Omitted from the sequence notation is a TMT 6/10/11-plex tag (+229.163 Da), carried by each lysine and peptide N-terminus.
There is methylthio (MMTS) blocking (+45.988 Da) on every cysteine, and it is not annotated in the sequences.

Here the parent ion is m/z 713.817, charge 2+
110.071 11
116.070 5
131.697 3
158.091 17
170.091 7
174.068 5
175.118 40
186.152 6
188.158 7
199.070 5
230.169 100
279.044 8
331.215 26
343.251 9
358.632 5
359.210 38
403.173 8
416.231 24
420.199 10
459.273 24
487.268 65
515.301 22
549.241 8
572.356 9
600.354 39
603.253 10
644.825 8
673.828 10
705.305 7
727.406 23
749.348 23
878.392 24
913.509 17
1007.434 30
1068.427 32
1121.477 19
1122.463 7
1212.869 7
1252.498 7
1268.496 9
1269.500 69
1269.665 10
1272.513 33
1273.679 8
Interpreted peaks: 175.12 y1 +R, 420.20 y3 +NM, 549.24 y4 +E, 1068.43 y9, 359.21 b1 +E, 416.23 b2 +G, 487.27 b3 +A, 600.35 b4 +L, 749.35 b5 +C, 878.39 b6 +E, 1007.43 b7 +E, 1121.48 b8 +N, 158.09 y1-NH3, 403.17 y3-NH3, 331.22 a1, 459.27 a3, 572.36 a4, 705.31 prec-NH3²⁺, 279.04 internal CE, 230.17 whole tag
Peptide call: EGALCEENMR
How sure: 0.99
Competing matches: none
Chemical formula: C53[13C]4H96N15[15N]O20S3; Calculated mass: 1425.6253 Da; Explained intensity: 65%; Backbone bonds with an ion: 9 of 9; Residues the ladder does not order: none

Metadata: Organisms in this study: Mus musculus and Rattus norvegicus. Proteins were subjected to digestion with trypsin. The measurements were made on Q Exactive HF.